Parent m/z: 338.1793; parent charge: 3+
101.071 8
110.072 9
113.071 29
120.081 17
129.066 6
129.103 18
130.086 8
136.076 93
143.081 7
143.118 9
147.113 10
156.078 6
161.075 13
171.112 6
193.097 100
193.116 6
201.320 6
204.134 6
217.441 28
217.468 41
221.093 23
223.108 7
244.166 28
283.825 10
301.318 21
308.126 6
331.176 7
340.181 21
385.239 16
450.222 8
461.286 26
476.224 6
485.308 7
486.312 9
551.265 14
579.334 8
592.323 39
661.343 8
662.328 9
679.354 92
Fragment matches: 147.11 y1, 204.13 y2, 461.29 y4, 592.32 y5, 679.35 y6, 340.18 y6^2, 450.22 y8^2, 171.11 b2, 129.10 y1-18, 130.09 y1-17, 661.34 y6-18, 662.33 y6-17, 331.18 y6-18^2, 143.12 a2, 193.10 GY-28 internal, 221.09 GY internal, 308.13 GYS internal, 136.08 imm(Y)
Interpretation: LGYSMTRGK
Est. probability: 99%
Other candidates: none found
Chemical formula: C43H73N13O13S
Theoretical neutral mass: 1011.5172 Da
Cleavages seen: 7 of 8
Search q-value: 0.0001
Taxon: Mus musculus
Order not shown by the fragments: T6-R7

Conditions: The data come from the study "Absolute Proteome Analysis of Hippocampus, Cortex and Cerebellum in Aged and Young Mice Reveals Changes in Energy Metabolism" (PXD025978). Species: Mus musculus. The sample: strain: C57BL/10J; extract: SDS lysate, MED FASP LysC and trypsin digest. Digestion enzyme: trypsin. The spectra come from Q Exactive HF, and fragmentation was by HCD.